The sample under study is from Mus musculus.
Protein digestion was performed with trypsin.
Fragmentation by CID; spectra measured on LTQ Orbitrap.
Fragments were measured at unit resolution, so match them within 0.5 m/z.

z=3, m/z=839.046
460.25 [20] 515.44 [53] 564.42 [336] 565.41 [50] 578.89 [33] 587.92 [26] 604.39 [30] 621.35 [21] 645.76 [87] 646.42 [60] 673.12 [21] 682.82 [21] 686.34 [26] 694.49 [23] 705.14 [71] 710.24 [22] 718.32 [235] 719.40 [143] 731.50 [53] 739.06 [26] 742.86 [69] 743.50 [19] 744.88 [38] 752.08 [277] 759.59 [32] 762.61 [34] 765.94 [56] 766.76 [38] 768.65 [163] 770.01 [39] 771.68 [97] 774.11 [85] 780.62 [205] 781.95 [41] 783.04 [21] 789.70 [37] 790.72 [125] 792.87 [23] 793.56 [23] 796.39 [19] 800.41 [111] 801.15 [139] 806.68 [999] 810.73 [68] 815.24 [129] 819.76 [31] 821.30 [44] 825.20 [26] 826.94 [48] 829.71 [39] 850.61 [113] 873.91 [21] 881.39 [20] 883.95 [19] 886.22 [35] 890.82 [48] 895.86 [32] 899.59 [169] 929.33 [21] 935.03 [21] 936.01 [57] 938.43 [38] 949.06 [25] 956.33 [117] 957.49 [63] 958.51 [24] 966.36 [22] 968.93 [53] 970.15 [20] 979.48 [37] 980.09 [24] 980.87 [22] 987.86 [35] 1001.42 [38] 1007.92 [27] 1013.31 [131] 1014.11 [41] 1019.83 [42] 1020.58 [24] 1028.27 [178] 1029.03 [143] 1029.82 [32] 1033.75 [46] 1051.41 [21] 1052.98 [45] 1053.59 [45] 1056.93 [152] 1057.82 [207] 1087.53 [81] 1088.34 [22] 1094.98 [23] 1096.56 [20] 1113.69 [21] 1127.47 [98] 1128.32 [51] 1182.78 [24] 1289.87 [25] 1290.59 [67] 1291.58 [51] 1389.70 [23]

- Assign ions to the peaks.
  621.35 [y5], 718.32 [y6], 1127.47 [y10], 564.42 [y10++], 752.08 [y13++], 780.62 [y14++], 1028.27 [y19++], 1056.93 [y20++], 460.25 [b5], 956.33 [b10], 1013.31 [b11], 899.59 [b18++], 645.76 [b14-H3PO4++], 850.61 [b18-H3PO4++], 1087.53 [b22-H3PO4++], 806.68 [precursor-H3PO4+++], 719.40 [y6 isotope], 957.49 [b10 isotope], 1128.32 [y10 isotope]

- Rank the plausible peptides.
  * DSSLGPGRGEGPPT[+79.9663]PPSQPPLS[+79.9663]PK - confident, 99%

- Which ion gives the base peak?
  The signal at m/z 806.68 corresponds to precursor-H3PO4+++, namely the whole peptide after loss of phosphoric acid.

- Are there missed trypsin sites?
  Missed after R8; count 1.

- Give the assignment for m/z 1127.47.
  m/z 1127.47 is y10: the last 10 residues (PPSQPPLSPK), charge 1+.

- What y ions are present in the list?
  y5, y6, y10, y13, y14, y19 and y20.